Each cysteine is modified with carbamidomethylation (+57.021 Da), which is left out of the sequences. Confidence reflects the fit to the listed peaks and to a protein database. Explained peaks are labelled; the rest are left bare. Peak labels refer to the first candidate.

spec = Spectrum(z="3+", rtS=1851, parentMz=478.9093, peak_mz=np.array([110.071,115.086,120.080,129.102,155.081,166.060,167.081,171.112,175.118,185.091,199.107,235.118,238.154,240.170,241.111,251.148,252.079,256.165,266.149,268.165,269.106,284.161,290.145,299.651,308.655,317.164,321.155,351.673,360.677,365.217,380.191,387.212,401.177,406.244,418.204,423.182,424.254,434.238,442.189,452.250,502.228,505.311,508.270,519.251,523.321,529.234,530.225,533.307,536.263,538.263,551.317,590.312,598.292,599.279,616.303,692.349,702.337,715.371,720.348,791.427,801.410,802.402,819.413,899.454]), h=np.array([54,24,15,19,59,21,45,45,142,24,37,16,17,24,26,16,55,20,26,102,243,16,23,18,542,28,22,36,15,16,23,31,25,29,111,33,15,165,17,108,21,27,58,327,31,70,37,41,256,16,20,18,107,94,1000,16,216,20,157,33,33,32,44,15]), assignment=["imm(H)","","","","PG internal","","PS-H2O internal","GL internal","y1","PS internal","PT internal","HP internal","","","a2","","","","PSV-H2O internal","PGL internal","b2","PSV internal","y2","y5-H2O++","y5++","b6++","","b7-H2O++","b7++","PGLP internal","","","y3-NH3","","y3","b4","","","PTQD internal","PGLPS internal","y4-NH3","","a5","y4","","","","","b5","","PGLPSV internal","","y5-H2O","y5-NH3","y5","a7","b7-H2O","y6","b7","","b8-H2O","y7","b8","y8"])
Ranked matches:
1. MHPGLPSVPTQDR (very high)
Calculated monoisotopic mass: 1433.7085 Da
Precursor error: -1.7 ppm
Explained intensity: 85%

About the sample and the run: Sample details: run type: standard. The fragmentation method was HCD. No biological sample was used; the peptides were synthesised.